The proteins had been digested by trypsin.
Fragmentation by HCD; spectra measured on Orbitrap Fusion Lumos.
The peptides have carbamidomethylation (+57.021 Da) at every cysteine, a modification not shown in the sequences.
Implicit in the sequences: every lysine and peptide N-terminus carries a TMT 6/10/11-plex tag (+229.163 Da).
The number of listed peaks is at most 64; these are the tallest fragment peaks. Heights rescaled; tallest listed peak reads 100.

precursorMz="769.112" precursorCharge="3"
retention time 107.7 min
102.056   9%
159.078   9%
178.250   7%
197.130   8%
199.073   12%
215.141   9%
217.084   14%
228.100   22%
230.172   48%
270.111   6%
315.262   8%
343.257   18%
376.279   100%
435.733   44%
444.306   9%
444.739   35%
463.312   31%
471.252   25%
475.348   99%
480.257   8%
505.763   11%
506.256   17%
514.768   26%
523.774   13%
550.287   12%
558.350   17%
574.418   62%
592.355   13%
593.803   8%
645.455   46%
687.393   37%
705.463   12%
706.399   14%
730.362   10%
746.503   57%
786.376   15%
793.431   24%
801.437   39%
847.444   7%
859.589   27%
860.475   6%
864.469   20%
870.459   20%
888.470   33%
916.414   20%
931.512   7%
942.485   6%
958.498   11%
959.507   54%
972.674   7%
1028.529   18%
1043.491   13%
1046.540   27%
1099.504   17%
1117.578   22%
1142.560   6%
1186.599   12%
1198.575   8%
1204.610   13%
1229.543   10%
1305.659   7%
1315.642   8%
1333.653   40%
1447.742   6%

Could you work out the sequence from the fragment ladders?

Precursor m/z 769.112 at 3+ works out to 2304.314 Da neutral mass.

Reading from the C-terminal end, the y series starts at water plus a proton (19.018):
y1 376.279: +357.261 = K(+229.16)
y2 475.348: +99.069 = V
y3 574.418: +99.070 = V
y4 645.455: +71.037 = A
y5 746.503: +101.048 = T
y6 859.589: +113.086 = L/I
y7 972.674: +113.085 = L/I
Beyond the last y ion, up to the whole peptide (MH+): 1332.65 = unidentified residues

b series, N-terminal residue first, counted from a proton (1.007):
b1 343.257: +342.250 = L/I with the terminal +229.16
b2 444.306: +101.049 = T
b3 558.350: +114.044 = N
b4 687.393: +129.043 = E
b5 801.437: +114.044 = N
b6 888.470: +87.033 = S
b7 959.507: +71.037 = A
b8 1046.540: +87.033 = S
b9 1117.578: +71.038 = A
b10 1204.610: +87.032 = S
b11 1333.653: +129.043 = E

The peptide LTNENSASASEILTAVVK is the match, with a theoretical mass of 2304.294 Da. The masses do not tell L from I, so that choice is not read from the ladders.

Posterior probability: 0.99
Assigned peaks:
- imm E, 102.056
- internal SA, 159.078
- internal LT-H2O, 197.130
- internal SE-H2O, 199.073
- internal LT, 215.141
- internal SE, 217.084
- cleaved tag, 230.172
- a1, 315.262
- b1, 343.257
- y1, 376.279
- b2, 444.306
- y2, 475.348
- b3, 558.350
- y3, 574.418
- y4, 645.455
- b4, 687.393
- y5, 746.503
- b5, 801.437
- y6, 859.589
- a6, 860.475
- b6-H2O, 870.459
- b6, 888.470
- y16++, 931.512
- b7-NH3, 942.485
- b7, 959.507
- y7, 972.674
- b8-H2O, 1028.529
- b8, 1046.540
- b9, 1117.578
- b10-H2O, 1186.599
- b10, 1204.610
- a11, 1305.659
- b11-H2O, 1315.642
- b11, 1333.653